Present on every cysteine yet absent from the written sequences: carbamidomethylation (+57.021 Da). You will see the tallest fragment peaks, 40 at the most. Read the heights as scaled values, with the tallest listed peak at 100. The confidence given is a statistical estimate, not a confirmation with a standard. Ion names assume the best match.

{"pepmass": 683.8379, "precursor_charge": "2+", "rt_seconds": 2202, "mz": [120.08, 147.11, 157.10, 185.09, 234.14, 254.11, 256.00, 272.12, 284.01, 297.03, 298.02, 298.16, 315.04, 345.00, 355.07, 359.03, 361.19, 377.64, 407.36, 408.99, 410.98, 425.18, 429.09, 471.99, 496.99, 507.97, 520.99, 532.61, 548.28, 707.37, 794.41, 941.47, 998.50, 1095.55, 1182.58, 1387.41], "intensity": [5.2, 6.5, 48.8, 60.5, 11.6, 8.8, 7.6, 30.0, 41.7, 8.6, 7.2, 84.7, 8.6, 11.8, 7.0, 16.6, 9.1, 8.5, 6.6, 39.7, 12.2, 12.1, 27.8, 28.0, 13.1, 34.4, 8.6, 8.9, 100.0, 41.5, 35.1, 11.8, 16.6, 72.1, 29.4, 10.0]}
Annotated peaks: 548.28: y10++, 1095.55: y10, 185.09: b2, 157.10: a2, 707.37: y6, 794.41: y7, 272.12: b3, 1182.58: y11, 998.50: y9, 941.47: y8, 234.14: y2, 254.11: b3-H2O, 147.11: y1, 120.08: immonium F
Putative IDs:
1. SPSPGFSPYNVSK (confidence 99%)
Mods: none
Elemental formula: C62H91N15O20
Error: +3.5 ppm
Share of listed intensity explained: 54%
Bond coverage: 8 of 12

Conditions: The sample was sourced from Homo sapiens. Frag. method: HCD.